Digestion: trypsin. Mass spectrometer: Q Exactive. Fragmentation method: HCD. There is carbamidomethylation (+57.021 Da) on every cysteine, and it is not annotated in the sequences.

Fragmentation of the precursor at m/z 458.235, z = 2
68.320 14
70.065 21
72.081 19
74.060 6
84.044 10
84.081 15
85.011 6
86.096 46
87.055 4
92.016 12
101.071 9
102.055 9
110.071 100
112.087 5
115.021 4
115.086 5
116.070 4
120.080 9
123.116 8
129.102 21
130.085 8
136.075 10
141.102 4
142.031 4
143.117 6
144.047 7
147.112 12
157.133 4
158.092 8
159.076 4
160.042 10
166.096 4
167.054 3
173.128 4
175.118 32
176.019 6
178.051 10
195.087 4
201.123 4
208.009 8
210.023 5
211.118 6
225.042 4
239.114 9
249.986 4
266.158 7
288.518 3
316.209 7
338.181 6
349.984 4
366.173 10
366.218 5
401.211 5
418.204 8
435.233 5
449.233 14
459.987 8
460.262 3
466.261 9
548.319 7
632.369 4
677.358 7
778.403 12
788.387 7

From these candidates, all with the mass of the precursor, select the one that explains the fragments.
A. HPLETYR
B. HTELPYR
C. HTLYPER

B
b and y ions with a match: 3 for A, 7 for B and 5 for C.

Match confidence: confident, 99%
Fragment assignments: 70.065 (P immonium), 74.060 (T immonium), 84.044 (E-H2O immonium), 86.096 (L/I immonium), 102.055 (E immonium), 110.071 (H immonium), 112.087 (R-NH3 immonium), 136.075 (Y immonium), 158.092 (y1-NH3+), 175.118 (y1+), 211.118 (a2+), 239.114 (b2+), 338.181 (y2+), 418.204 (y3-NH3+), 435.233 (y3+), 449.233 (p-H2O++), 548.319 (y4+), 677.358 (y5+), 778.403 (y6+)